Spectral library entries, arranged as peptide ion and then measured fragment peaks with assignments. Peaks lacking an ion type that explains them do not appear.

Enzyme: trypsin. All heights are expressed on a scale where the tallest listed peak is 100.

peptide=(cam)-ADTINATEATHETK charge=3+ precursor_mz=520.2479
1430.673 : 25 [y13]
1412.692 : 14 [y13-H2O]
1315.655 : 56 [y12]
1298.635 : 6 [y12-NH3]
1214.614 : 21 [y11]
1101.525 : 100 [y10]
1083.505 : 8 [y10-H2O]
987.478 : 13 [y9]
969.471 : 10 [y9-H2O]
916.443 : 42 [y8]
898.443 : 7 [y8-H2O]
815.388 : 46 [y7]
686.352 : 37 [y6]
643.308 : 14 [b6]
615.311 : 13 [y5]
572.265 : 9 [b5]
555.251 : 6 [b5-NH3]
514.269 : 19 [y4]
494.243 : 8 [y9^2]
440.220 : 10 [b4-H2O]
439.194 : 8 [int EATH]
377.201 : 8 [y3]
359.186 : 8 [y3-H2O]
345.138 : 15 [b3]
327.126 : 12 [b3-H2O]
248.158 : 17 [y2]
244.090 : 37 [b2]
228.135 : 7 [int IN]
216.097 : 25 [a2]
215.138 : 6 [int TI]
187.144 : 26 [int TI-CO]
101.072 : 30 [a1]
Estimated probability: 85%